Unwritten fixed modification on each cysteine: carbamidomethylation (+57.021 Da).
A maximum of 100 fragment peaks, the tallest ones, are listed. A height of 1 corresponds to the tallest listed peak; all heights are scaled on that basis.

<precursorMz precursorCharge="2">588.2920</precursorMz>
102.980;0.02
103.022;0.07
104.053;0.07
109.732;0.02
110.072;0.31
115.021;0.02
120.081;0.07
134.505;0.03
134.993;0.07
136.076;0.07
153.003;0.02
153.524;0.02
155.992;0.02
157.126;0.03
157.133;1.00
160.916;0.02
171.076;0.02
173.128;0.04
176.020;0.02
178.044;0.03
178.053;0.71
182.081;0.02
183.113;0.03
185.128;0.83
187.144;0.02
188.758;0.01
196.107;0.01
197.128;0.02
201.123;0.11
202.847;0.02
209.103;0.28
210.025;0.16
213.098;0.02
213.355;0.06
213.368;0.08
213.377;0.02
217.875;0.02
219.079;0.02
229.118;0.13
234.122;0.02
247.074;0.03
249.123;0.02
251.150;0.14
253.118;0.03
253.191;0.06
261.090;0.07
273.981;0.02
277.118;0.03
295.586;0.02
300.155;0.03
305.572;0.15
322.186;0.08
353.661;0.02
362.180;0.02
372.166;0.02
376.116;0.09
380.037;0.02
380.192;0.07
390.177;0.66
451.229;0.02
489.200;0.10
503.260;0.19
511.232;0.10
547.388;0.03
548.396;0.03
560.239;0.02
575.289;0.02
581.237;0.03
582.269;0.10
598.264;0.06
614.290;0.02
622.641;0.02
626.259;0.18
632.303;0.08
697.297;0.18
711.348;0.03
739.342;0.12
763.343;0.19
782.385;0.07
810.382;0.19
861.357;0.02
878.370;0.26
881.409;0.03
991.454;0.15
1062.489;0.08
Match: LALDMEIHAY
P(correct): 99%
Modifications: none
Formula: C53H82N12O16S
Calculated monoisotopic mass: 1174.5692 Da
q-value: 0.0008
Organism: Mus musculus
Observed mass: 1174.569 Da
Termini: one end was not made by the enzyme
Residues the ladder does not order: none
Labelled peaks: a2 = 157.133, b2 = 185.128, y3 = 390.177, immonium H = 110.072, int HA = 209.103, y7 = 878.370, y4 = 503.260, y6 = 763.343, y8 = 991.454, int IH = 251.150, int LD = 229.118, int LD-28 = 201.123, int LDME = 489.200, int MEIH = 511.232, int DME = 376.116, y5 = 632.303, y9 = 1062.489, int IHA = 322.186, immonium M = 104.053, int ME = 261.090, int EIH = 380.192, immonium Y = 136.076, int ALD = 300.155, y2 = 253.118, int DM = 247.074, int EIHA = 451.229, int DM-28 = 219.079, y3-18 = 372.166, int EIH-18 = 362.180, y1 = 182.081, y5-18 = 614.290

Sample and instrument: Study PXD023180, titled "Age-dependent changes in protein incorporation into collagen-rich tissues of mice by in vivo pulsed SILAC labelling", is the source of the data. This one is from Mus musculus. The sample: treatment: pulsed SILAC heavy lysine diet. The digestion used trypsin. Fragmentation was done with HCD.